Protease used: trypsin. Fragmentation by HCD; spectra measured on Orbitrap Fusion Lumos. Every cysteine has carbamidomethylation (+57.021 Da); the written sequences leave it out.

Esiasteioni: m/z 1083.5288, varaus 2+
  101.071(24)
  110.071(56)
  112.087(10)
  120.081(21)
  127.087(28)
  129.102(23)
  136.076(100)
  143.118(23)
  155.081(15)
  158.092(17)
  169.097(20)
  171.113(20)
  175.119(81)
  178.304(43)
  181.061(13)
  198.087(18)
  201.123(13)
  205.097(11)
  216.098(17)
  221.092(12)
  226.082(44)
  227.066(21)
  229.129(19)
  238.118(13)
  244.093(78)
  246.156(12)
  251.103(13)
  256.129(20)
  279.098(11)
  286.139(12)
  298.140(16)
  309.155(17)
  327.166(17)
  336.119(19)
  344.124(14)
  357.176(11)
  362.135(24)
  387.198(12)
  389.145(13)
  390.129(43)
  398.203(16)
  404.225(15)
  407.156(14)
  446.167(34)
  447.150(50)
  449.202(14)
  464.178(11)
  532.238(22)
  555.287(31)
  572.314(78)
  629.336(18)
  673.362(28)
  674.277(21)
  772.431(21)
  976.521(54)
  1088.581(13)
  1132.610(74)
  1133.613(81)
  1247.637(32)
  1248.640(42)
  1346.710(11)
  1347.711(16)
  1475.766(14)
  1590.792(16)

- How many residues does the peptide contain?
  Residues: 21.

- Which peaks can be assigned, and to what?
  {"y1 +R": 175.12, "y2 +A": 246.16, "y4 +SA": 404.23, "y6 +PA": 572.31, "y7 +T": 673.36, "y8 +V": 772.43, "y10 +GF": 976.52, "y12 +GV": 1132.61, "y13 +D": 1247.64, "y14 +V": 1346.71, "b2 +QD": 244.09, "b3 +Y": 407.16, "b4 +G": 464.18, "y1-NH3": 158.09, "y2-NH3": 229.13, "y4-NH3": 387.20, "y6-NH3": 555.29, "b2-H2O": 226.08, "b2-NH3": 227.07, "b3-H2O": 389.15, "b3-NH3": 390.13, "b4-H2O": 446.17, "b4-NH3": 447.15, "b6-H2O": 674.28, "a1": 101.07, "a2": 216.10, "internal GI-CO": 143.12, "internal PA": 169.10, "internal GI": 171.11, "internal VT": 201.12, "internal GF": 205.10, "internal YG": 221.09, "internal PAS-H2O": 238.12, "internal DY-CO": 251.10, "internal PAS": 256.13, "internal DY": 279.10, "internal GID": 286.14, "internal PASA": 327.17, "internal DYG": 336.12, "internal IDQ": 357.18, "internal PASAA": 398.20, "internal DYGI": 449.20, "imm(R-NH3)": 112.09, "imm(F)": 120.08, "imm(Y)": 136.08, "y12 iso1": 1133.61, "y13 iso1": 1248.64, "y14 iso1": 1347.71}

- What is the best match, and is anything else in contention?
  QDYGIDQVDGVGFVTPASAAR
Estimated confidence: very high, 99%
Next best: none in contention

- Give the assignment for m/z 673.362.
  m/z 673.362 is due to y7, that is, the last 7 residues (TPASAAR), charge 1+.